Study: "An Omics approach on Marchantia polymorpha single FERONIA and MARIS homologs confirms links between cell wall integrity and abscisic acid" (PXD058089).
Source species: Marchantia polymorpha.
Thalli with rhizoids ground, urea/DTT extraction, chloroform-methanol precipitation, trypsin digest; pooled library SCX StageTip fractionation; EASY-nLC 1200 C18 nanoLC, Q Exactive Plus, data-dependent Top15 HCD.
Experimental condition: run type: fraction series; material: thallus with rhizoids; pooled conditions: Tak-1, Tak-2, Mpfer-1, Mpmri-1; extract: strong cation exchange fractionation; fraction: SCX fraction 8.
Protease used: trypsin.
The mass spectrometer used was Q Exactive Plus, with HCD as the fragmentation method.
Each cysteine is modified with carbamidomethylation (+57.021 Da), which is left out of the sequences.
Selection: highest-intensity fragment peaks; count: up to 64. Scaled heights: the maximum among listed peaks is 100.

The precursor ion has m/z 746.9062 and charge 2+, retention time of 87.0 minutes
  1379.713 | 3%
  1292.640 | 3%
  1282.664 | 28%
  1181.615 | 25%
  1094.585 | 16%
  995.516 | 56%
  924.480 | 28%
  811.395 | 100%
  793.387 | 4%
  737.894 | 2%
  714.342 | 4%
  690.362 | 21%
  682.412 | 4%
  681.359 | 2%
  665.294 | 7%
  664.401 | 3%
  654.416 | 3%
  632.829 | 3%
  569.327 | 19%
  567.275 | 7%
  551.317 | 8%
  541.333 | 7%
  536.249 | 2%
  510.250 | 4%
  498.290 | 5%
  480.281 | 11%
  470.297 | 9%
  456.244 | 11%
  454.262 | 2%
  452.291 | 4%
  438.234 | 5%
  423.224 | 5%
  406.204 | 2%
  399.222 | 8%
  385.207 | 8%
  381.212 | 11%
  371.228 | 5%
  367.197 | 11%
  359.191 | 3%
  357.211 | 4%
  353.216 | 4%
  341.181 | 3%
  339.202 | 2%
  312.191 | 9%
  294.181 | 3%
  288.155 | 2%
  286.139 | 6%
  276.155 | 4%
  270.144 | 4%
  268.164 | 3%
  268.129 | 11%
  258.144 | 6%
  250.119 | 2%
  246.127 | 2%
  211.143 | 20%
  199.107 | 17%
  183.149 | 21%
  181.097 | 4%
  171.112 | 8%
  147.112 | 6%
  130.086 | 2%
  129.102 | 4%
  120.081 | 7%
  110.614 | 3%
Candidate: LPTSVALPFGSFEK (firm)
PTMs: none
Chemical formula: C71H109N15O20
Calculated mass: 1491.7973 Da
Mass error: +0.3 ppm
Intensity explained: 92%
Observed mass: 1491.798 Da
Residues the ladder does not order: none
Marked peaks:
y1 147.112
y2 276.155
y3 423.224
y4 510.250
y5 567.275
y6 714.342
y7 811.395
y7++ 406.204
y8 924.480
y9 995.516
y10 1094.585
y11 1181.615
y12 1282.664
y13 1379.713
y13++ 690.362
b2 211.143
b3 312.191
b4 399.222
b5 498.290
b6 569.327
b7 682.412
y1-H2O 129.102
y1-NH3 130.086
y2-H2O 258.144
y7-H2O 793.387
y12-H2O++ 632.829
y13-H2O++ 681.359
b3-H2O 294.181
b4-H2O 381.212
b5-H2O 480.281
b6-H2O 551.317
b7-H2O 664.401
a2 183.149
a4 371.228
a5 470.297
a6 541.333
a7 654.416
precursor-H2O++ 737.894
internal VA 171.112
internal PT-H2O 181.097
internal PT 199.107
internal PTS-H2O 268.129
internal TSV-H2O 270.144
internal PTS 286.139
internal TSV 288.155
internal TSVA 359.191
internal PTSV 385.207
internal PTSVA 456.244
internal PFGSF 536.249
internal PFGSFE 665.294
imm. F 120.081